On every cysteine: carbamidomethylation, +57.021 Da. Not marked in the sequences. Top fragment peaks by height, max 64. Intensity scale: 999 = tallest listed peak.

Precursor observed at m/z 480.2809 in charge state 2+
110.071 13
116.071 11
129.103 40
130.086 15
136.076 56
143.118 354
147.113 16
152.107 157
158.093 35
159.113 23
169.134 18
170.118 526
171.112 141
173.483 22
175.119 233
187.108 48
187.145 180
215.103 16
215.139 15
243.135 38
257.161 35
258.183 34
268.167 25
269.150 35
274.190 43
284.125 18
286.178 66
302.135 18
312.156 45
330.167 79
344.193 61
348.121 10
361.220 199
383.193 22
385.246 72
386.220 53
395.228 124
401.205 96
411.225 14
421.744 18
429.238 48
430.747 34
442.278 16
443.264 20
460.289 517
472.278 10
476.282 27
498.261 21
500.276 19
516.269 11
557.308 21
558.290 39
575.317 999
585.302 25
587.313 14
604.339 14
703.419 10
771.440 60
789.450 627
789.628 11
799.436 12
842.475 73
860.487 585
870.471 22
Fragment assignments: a2 at 143.118; y1-NH3 at 158.093; VS-CO internal at 159.113; b2 at 171.112; y1 at 175.119; VS internal at 187.108; DV internal at 215.103; y2-NH3 at 257.161; AK[hydroxyisobutyryl]-CO internal at 258.183; y2 at 274.190; DVS-H2O internal at 284.125; AK[hydroxyisobutyryl] internal at 286.178; DVS internal at 302.135; K[hydroxyisobutyryl]D internal at 330.167; y3-NH3 at 344.193; y3 at 361.220; b3 at 385.246; y6-H2O(2+) at 386.220; y6(2+) at 395.228; AK[hydroxyisobutyryl]D internal at 401.205; y7-H2O(2+) at 421.744; K[hydroxyisobutyryl]DV internal at 429.238; y7(2+) at 430.747; y4-H2O at 442.278; y4-NH3 at 443.264; y4 at 460.289; a4 at 472.278; b4 at 500.276; K[hydroxyisobutyryl]DVS internal at 516.269; y5-H2O at 557.308; y5-NH3 at 558.290; y5 at 575.317; y6-H2O at 771.440; y6 at 789.450; y7-H2O at 842.475; y7 at 860.487
First choice: VAK[hydroxyisobutyryl]DVSVR
ID confidence: 90%
Molecular formula: C41H74N12O14; Calculated monoisotopic mass: 958.5447 Da; Intensity explained: 77%; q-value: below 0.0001

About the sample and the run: Species: Mus musculus. Proteins were proteolysed with trypsin. Instrument: Q Exactive Plus (fragmentation by HCD).